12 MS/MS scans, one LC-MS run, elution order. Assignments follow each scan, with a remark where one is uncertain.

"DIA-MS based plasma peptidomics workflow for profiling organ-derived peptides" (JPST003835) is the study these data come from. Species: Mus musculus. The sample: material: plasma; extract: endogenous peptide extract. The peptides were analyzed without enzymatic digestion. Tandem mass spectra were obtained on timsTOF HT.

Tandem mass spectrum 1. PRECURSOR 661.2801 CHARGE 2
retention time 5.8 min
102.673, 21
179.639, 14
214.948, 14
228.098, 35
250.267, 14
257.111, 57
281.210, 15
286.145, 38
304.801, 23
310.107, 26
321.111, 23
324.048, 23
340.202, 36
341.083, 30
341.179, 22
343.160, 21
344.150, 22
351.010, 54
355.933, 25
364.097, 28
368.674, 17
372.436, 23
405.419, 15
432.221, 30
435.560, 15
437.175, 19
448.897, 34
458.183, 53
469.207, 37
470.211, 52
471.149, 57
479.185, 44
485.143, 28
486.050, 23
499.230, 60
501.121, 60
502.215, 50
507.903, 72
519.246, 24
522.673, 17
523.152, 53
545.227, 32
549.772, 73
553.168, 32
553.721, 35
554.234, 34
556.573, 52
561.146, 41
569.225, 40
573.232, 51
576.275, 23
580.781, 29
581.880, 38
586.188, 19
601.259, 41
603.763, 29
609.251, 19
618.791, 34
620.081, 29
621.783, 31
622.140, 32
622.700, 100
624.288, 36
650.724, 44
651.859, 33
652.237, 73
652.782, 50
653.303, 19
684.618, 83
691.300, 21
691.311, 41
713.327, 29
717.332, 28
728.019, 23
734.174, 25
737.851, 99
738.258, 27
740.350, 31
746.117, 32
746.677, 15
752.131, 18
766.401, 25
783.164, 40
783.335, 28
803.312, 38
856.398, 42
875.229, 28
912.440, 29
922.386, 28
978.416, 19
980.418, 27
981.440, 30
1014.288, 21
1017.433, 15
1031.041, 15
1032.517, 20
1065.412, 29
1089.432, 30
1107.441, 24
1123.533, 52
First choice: DVEGTEDGSQRE
Estimated confidence: highly likely
Next best: none
Monoisotopic mass: 1320.5430 Da
Mass error: +2.0 ppm
Peaks accounted for: 344.150: b3; 432.221: y3; 502.215: b5; 519.246: y4; 545.227: y10-H2O++; 554.234: y10++; 576.275: y5; 603.763: y11++; 691.300: y6; 803.312: b8; 978.416: y9; 1089.432: y10-H2O; 1107.441: y10

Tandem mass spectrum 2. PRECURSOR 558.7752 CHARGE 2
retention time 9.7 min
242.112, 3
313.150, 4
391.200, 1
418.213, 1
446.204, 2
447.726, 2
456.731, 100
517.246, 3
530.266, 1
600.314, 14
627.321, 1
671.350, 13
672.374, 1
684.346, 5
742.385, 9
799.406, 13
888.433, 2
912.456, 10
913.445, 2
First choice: GGLAGMLAAGGGGAG
Estimated confidence: highly likely
Next best: none
Monoisotopic mass: 1115.5393 Da
Mass error: -3.1 ppm
Peaks accounted for: 600.314: b7; 671.350: b8; 742.385: b9; 799.406: b10; 913.445: b12

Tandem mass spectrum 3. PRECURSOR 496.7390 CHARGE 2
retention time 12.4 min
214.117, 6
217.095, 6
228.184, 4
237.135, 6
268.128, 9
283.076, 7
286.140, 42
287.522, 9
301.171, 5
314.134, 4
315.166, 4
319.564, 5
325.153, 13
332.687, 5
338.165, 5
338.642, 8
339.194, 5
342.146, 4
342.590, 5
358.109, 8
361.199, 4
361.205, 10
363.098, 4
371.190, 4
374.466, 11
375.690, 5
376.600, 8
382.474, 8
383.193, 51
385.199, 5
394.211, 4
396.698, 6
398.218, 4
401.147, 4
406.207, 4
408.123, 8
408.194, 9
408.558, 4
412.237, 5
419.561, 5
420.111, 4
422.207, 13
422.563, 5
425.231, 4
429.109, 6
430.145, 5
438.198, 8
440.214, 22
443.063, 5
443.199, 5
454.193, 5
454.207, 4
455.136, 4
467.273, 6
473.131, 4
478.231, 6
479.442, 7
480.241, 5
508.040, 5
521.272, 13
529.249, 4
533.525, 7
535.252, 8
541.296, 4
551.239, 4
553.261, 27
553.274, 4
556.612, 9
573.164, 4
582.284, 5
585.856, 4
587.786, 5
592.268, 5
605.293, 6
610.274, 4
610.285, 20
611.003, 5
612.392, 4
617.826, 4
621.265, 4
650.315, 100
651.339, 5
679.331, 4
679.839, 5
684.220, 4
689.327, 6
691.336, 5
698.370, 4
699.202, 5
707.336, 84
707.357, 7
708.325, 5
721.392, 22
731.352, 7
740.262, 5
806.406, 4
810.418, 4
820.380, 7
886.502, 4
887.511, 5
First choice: GVEGPEGPPGP
Estimated confidence: about even
Next best: PGVEGPEGPPG [less likely]
Different peptides fit this precursor.
Peaks accounted for, taking the likeliest candidate: 268.128: b3-H2O; 286.140: b3; 325.153: b4-H2O; 383.193: internal-VEGP; 422.207: b5-H2O; 440.214: b5; 478.231: internal-PEGPP; 535.252: y6-H2O; 553.261: y6; 650.315: y7; 689.327: y8-H2O; 707.336: y8; 820.380: b9

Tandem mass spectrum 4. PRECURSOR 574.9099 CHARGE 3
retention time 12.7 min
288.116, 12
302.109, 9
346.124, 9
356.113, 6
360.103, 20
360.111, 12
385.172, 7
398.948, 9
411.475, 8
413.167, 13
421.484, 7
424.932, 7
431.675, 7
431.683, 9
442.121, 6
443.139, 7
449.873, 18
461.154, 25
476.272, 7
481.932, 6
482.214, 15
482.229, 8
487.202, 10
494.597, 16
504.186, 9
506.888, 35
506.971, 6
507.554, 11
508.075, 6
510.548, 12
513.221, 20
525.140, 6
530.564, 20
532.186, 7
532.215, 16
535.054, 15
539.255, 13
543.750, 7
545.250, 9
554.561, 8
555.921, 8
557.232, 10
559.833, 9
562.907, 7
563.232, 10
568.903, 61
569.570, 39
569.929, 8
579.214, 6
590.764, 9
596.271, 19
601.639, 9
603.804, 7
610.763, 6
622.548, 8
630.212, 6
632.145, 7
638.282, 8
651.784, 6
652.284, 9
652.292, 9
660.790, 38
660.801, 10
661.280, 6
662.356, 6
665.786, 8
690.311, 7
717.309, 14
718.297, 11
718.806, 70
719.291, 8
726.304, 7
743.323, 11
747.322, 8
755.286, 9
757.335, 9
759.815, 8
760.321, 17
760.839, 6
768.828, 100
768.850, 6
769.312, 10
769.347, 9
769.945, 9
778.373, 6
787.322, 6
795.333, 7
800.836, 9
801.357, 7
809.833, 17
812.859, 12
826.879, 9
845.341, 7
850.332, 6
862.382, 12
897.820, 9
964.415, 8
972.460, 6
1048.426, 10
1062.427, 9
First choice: DATDEDLTSHMKSGES
Estimated confidence: highly likely
Next best: none
Monoisotopic mass: 1721.7050 Da
Mass error: +1.7 ppm
Peaks accounted for: 288.116: b3; 346.124: internal-TDE; 360.103: internal-DED; 431.683: y8++; 461.154: internal-TDED; 482.214: y9++; 532.186: b5; 568.903: parent-H2O+++; 596.271: y11++; 638.282: y6; 651.784: y12-H2O++; 652.284: y12-NH3++; 660.790: y12++; 718.297: y13++; 757.335: y7-H2O; 759.815: y14-H2O++; 760.321: y14-NH3++; 768.828: y14++; 795.333: y15-H2O++; 800.836: b15-NH3++; 845.341: y8-NH3; 862.382: y8

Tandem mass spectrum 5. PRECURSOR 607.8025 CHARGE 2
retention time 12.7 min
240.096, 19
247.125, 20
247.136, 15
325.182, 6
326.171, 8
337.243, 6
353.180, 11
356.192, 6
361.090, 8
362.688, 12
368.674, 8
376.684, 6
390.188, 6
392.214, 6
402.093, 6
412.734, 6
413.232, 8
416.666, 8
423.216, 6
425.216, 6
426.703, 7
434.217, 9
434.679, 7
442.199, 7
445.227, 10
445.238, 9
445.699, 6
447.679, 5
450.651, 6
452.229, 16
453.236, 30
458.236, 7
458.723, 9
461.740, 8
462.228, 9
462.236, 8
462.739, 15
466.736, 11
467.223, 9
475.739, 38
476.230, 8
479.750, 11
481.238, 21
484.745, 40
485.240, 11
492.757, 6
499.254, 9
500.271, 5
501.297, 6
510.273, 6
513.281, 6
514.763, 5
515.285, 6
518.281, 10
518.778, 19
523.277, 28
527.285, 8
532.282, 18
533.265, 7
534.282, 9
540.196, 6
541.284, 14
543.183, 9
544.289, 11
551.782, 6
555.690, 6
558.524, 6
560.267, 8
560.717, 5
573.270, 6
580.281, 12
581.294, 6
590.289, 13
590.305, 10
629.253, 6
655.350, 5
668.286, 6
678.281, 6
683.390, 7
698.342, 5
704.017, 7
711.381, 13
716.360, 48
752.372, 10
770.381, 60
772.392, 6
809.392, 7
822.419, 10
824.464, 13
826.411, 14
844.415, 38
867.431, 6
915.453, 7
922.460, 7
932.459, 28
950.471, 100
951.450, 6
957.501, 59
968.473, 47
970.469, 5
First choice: EQLQRDPTLD
Estimated confidence: almost certain
Next best: none
Monoisotopic mass: 1213.5939 Da
Mass error: -2.8 ppm
Peaks accounted for: 240.096: b2-H2O; 247.125: y2; 353.180: b3-H2O; 376.684: b6-H2O++; 425.216: b7-H2O++; 434.217: b7++; 445.227: y4; 475.739: b8-H2O++; 476.230: b8-NH3++; 481.238: b4-H2O; 484.745: b8++; 499.254: b4; 513.281: internal-LQRD; 532.282: b9-H2O++; 534.282: y9-H2O++; 541.284: b9++; 560.267: y5; 655.350: b5; 698.342: y6-H2O; 716.360: y6; 752.372: b6-H2O; 770.381: b6; 826.411: y7-H2O; 844.415: y7; 867.431: b7; 950.471: b8-H2O; 951.450: b8-NH3; 957.501: y8; 968.473: b8

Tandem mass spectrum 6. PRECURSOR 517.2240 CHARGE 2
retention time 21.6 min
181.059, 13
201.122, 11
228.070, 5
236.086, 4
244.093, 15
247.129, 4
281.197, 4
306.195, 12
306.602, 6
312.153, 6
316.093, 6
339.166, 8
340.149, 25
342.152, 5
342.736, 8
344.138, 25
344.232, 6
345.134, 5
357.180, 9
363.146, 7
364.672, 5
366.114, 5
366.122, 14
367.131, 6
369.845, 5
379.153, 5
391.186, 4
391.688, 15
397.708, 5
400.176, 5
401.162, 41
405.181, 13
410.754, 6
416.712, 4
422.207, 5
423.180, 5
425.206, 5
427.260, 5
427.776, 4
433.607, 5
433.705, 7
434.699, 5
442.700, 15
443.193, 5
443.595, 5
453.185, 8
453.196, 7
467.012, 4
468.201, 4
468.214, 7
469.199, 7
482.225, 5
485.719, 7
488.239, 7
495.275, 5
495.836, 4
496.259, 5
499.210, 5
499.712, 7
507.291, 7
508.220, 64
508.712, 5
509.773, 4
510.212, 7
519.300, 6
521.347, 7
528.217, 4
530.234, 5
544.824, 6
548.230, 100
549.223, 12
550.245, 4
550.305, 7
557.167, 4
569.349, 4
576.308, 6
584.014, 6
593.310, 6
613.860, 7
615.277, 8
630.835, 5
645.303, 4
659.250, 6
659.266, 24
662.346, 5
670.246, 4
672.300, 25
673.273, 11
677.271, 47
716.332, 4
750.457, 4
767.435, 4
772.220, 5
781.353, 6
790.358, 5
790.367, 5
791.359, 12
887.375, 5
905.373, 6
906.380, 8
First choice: QDLEFGHGM
Estimated confidence: almost certain
Next best: none
Monoisotopic mass: 1032.4335 Da
Mass error: -0.0 ppm
Peaks accounted for: 244.093: b2; 339.166: b3-H2O; 340.149: b3-NH3; 344.138: y3; 357.180: b3; 401.162: y4; 405.181: b7-H2O++; 442.700: b8++; 453.196: y8++; 468.214: b4-H2O; 469.199: b4-NH3; 508.220: parent-H2O++; 508.712: parent-NH3++; 548.230: y5; 615.277: b5-H2O; 659.266: y6-H2O; 672.300: b6-H2O; 677.271: y6; 790.358: y7; 887.375: y8-H2O; 905.373: y8

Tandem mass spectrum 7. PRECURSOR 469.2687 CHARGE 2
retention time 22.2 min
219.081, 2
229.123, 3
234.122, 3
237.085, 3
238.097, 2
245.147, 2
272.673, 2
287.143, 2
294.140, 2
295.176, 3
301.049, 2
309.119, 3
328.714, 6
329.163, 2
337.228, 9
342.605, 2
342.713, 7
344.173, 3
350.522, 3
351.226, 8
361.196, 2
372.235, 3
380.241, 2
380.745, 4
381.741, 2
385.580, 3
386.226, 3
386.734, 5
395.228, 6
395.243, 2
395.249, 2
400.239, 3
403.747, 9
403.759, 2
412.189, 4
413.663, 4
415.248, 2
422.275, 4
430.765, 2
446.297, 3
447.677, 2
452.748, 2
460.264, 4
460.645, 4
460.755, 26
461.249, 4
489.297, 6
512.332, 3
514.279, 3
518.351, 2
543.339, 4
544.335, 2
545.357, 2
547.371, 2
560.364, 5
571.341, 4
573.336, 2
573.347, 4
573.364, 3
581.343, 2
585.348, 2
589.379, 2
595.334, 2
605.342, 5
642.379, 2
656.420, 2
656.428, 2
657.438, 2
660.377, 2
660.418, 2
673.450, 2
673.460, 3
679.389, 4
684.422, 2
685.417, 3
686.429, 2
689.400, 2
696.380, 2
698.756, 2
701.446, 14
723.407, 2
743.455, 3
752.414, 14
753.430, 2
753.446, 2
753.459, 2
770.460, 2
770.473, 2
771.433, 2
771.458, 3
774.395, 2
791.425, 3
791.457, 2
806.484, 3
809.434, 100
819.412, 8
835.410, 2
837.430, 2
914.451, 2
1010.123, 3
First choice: KGFRVLSM
Estimated confidence: more likely than not
Next best: KGFRLVAM(+15.99) [less likely]
Different peptides fit this precursor.
Peaks accounted for, taking the likeliest candidate: 219.081: y2-H2O; 245.147: b4++; 342.713: b6-NH3++; 351.226: b6++; 361.196: internal-GFR; 386.226: b7-NH3++; 460.264: parent-H2O++; 460.755: parent-NH3++; 489.297: b4; 571.341: b5-NH3; 605.342: y5; 673.450: a6; 684.422: b6-NH3; 701.446: b6; 752.414: y6; 770.473: b7-H2O; 771.458: b7-NH3; 791.425: y7-H2O; 809.434: y7

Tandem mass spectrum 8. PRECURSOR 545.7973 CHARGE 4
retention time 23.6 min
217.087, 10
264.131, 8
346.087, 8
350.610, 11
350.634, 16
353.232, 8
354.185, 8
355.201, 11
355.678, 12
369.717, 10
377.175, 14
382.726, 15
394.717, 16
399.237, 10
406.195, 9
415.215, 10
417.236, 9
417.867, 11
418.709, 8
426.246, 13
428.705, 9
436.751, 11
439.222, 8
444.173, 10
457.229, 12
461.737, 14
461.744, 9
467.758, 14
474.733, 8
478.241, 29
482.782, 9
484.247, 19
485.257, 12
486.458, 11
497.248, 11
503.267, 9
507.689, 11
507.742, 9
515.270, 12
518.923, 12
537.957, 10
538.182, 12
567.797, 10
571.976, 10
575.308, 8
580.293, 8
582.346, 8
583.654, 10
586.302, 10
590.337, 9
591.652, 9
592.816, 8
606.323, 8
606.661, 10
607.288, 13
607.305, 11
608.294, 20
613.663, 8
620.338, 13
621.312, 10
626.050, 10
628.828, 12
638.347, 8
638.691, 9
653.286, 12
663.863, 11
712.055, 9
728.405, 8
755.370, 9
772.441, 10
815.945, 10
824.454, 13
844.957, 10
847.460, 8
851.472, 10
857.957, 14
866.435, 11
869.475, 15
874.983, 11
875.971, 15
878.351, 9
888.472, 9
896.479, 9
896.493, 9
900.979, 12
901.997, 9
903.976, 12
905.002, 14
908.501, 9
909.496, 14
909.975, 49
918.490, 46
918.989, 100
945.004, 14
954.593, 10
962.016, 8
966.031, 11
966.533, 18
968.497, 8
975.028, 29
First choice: EKTHEQLTPLVRSAGTSLVN
Estimated confidence: highly likely
Next best: none
Monoisotopic mass: 2179.1597 Da
Mass error: +0.2 ppm
Peaks accounted for: 377.175: b6++; 415.215: y4-NH3; 478.241: b4-H2O; 484.247: b8++; 583.654: b16+++; 607.288: b5-H2O; 815.945: b15-NH3++; 824.454: b15++; 866.435: b7; 874.983: b16++; 909.496: b17-H2O++; 909.975: b17-NH3++; 918.490: b17++; 918.989: b17++ iso1; 962.016: y18++; 966.031: b18-H2O++; 966.533: b18-H2O++ iso1; 975.028: b18++

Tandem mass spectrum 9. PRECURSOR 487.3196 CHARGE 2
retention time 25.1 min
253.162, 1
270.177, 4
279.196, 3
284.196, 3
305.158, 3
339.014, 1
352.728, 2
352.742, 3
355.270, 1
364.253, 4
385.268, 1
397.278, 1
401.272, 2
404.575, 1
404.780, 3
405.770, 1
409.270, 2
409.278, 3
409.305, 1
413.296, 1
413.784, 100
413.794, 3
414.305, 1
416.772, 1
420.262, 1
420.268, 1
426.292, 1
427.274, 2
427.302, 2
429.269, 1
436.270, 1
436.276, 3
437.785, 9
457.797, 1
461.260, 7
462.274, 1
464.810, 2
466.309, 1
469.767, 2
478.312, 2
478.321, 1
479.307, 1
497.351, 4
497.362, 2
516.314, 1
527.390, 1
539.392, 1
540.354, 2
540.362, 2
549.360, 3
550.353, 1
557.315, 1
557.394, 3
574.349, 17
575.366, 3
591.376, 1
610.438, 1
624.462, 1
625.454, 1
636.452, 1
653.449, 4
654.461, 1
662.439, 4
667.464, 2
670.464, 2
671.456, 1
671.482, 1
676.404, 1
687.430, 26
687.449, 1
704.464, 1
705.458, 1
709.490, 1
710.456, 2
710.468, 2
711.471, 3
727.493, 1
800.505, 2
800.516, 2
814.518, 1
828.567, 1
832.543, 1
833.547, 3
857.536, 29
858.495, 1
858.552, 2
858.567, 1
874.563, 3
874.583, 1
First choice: VVALLRRF
Estimated confidence: about even
Next best: none
Peaks accounted for: 270.177: b3; 284.196: internal-VAL; 305.158: y2-NH3; 352.728: y5++; 404.780: b7++; 426.292: internal-LRR; 429.269: y7-NH3++; 437.785: y7++; 461.260: y3-NH3; 478.312: parent-H2O++; 574.349: y4-NH3; 591.376: y4; 687.430: y5-NH3; 704.464: y5; 857.536: y7-NH3; 874.563: y7

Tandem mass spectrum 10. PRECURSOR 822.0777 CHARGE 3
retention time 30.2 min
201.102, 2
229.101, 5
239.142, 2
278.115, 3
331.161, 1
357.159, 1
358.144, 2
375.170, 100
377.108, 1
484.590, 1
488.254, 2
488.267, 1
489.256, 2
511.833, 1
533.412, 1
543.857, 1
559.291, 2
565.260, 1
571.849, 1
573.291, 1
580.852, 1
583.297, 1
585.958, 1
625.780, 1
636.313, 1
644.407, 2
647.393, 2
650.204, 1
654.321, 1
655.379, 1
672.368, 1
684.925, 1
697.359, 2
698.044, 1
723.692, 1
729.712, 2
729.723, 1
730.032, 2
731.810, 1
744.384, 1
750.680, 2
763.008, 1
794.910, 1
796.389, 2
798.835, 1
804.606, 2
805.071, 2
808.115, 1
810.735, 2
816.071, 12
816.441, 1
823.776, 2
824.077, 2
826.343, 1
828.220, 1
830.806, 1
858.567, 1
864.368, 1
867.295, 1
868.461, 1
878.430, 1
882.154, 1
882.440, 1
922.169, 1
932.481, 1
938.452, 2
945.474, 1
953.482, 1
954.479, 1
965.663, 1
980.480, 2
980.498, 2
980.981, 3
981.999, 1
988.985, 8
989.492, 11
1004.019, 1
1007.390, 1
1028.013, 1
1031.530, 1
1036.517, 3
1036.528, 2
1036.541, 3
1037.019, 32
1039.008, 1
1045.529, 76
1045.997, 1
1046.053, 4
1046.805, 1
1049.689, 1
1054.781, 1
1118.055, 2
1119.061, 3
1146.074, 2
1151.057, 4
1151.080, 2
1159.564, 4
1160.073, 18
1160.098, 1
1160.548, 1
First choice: QTTELQPLHGEESRADIAIPMQ
Estimated confidence: highly likely
Next best: none
Monoisotopic mass: 2463.2064 Da
Mass error: +2.0 ppm
Peaks accounted for: 229.101: internal-PM; 278.115: y2; 331.161: b3; 357.159: y3-H2O; 358.144: y3-NH3; 375.170: y3; 488.254: y4; 559.291: y5; 573.291: b5; 672.368: y6; 816.071: parent-H2O+++; 882.440: y16++; 980.480: b18-NH3++; 980.981: b18-NH3++ iso1; 988.985: b18++; 989.492: b18++ iso1; 1036.528: b19-H2O++; 1037.019: b19-NH3++; 1045.529: b19++; 1118.055: y20++; 1151.057: b21-NH3++; 1159.564: b21++; 1160.073: y21-NH3++

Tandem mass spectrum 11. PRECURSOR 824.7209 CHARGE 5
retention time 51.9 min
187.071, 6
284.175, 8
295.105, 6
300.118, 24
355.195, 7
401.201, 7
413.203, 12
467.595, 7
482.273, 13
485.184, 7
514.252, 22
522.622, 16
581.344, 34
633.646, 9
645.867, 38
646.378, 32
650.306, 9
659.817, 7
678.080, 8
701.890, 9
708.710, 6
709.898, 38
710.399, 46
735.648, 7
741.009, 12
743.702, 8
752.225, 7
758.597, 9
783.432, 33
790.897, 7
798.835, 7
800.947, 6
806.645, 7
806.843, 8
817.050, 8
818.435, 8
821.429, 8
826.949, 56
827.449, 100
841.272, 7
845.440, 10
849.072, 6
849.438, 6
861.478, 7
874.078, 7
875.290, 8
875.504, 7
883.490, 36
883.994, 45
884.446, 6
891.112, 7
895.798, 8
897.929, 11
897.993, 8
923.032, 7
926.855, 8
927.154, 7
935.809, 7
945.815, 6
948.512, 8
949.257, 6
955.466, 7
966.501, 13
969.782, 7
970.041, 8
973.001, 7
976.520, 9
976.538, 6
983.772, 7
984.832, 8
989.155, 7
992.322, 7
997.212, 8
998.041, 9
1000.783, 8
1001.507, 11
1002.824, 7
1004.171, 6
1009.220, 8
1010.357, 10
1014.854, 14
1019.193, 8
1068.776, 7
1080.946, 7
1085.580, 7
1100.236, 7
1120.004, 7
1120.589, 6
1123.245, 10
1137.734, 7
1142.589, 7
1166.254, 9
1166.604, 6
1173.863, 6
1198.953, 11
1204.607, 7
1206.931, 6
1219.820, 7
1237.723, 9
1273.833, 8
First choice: no confident match

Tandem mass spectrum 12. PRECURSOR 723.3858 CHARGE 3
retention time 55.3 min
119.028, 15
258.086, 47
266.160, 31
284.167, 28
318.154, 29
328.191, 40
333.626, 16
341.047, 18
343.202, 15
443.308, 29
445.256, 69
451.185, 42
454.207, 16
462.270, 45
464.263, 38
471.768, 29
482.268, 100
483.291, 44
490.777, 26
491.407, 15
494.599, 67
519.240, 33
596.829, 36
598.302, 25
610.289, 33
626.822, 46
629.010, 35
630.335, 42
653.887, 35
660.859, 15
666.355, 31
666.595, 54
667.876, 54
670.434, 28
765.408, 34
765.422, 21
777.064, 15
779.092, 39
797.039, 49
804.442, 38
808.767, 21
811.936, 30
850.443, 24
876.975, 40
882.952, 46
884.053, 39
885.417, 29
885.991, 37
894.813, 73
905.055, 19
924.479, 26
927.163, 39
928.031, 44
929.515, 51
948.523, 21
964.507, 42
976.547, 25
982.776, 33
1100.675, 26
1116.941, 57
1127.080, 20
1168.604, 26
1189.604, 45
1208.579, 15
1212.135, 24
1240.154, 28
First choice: not identified